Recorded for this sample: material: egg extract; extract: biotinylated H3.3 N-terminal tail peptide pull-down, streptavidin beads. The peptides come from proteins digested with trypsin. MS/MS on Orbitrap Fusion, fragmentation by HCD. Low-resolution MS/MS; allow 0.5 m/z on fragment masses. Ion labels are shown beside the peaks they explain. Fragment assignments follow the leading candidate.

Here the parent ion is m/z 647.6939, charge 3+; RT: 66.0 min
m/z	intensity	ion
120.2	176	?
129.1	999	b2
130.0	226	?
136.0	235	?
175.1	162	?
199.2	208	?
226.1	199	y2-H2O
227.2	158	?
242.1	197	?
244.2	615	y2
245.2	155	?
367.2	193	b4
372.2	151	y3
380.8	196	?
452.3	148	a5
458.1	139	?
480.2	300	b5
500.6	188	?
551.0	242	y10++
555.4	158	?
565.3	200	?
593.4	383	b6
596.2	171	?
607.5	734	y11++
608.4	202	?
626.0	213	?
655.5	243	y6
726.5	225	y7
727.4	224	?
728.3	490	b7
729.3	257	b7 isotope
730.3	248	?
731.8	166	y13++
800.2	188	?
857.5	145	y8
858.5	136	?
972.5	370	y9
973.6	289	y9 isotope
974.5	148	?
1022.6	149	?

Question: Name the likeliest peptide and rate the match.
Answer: AGTHILC(diox)IKDMAGLLKPK
ID confidence: 0.90
Also possible: none in contention